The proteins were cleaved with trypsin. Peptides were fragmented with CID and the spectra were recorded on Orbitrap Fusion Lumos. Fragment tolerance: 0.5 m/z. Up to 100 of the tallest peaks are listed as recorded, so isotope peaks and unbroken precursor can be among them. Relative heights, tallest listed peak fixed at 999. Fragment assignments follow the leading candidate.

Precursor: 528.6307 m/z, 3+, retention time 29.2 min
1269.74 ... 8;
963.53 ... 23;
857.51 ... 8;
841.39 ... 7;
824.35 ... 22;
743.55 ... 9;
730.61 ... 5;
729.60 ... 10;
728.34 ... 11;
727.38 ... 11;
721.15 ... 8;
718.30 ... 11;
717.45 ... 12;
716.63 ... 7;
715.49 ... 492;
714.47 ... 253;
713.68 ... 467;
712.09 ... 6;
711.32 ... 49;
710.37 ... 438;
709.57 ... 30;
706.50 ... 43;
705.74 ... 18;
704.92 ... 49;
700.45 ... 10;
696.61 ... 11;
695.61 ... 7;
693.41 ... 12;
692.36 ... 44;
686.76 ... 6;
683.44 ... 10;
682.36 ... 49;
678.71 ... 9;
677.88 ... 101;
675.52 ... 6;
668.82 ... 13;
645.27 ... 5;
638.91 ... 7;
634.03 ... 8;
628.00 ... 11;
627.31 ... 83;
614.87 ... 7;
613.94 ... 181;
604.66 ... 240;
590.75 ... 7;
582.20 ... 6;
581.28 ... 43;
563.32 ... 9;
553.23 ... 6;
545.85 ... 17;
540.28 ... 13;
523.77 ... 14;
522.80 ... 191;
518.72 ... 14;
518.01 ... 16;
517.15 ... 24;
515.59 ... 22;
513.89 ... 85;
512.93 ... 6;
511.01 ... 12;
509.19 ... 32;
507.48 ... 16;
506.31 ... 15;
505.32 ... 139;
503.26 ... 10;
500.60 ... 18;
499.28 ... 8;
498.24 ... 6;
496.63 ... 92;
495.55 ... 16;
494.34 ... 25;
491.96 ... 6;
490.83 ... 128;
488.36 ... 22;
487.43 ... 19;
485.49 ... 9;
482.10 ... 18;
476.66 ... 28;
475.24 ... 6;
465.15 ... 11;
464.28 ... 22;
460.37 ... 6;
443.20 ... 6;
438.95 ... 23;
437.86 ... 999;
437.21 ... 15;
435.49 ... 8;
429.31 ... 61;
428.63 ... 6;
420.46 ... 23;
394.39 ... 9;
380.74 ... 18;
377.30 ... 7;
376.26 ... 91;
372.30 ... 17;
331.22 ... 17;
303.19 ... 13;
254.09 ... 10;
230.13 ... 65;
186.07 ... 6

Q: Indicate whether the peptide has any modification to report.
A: Yes. Modification list: a TMT 6/10/11-plex tag on the N-terminus and a TMT 6/10/11-plex tag on K9.

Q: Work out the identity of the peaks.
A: [(376.26, "y1"), (505.32, "y2"), (437.86, "y5++"), (627.31, "y8++"), (494.34, "b2"), (581.28, "b3"), (710.37, "b4"), (824.35, "b5"), (490.83, "b6++"), (604.66, "b8++"), (488.36, "y2-NH3"), (692.36, "b4-H2O"), (963.53, "b6-NH3"), (522.80, "parent-H2O+++"), (377.30, "y1 isotope"), (506.31, "y2 isotope"), (582.20, "b3 isotope"), (693.41, "b4-H2O isotope"), (711.32, "b4 isotope")]

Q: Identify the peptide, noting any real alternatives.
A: [TMT6plex]-TYSENRVEK[TMT6plex]
Match probability: 0.99

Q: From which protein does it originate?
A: Parkinson disease protein 7 (PARK7, Q99497), residues 140 to 148.

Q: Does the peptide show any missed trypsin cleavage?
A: missed=1; after R6.

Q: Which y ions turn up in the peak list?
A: y1, y2, y5 and y8.

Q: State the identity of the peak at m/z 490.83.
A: For m/z 490.83, the assignment is b6++: the first 6 residues (TYSENR), charge 2+.